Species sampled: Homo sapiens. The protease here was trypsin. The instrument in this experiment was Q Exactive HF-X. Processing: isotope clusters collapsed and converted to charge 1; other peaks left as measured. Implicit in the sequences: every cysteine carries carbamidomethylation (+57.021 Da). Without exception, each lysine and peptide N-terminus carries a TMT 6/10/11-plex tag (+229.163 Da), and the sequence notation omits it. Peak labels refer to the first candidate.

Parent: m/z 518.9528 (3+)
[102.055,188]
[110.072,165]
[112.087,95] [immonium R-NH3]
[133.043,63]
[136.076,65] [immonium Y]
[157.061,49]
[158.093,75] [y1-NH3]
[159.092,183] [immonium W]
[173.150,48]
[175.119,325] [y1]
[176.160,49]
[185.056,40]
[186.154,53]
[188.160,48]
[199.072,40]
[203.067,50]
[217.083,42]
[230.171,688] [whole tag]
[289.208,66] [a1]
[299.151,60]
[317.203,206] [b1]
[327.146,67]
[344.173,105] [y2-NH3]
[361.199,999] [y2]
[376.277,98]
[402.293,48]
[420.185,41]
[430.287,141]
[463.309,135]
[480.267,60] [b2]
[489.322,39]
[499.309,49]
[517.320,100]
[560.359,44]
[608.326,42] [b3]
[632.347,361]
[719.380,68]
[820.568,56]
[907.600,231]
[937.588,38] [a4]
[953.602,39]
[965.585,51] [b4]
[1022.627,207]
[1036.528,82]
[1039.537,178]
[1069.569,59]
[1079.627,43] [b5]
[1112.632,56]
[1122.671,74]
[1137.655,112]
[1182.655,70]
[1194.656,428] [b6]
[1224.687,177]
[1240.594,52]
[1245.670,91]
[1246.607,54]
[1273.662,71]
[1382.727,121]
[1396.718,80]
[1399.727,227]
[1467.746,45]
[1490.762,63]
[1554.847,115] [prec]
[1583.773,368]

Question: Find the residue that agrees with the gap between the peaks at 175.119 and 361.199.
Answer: The gap comes to 186.080. The residue that fits is tryptophan (W), residue mass 186.079.

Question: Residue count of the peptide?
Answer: The peptide is 8 residues long.

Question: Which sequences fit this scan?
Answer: {"SYQKNDWR": "99%"}

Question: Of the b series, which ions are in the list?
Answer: b1, b2, b3, b4, b5 and b6.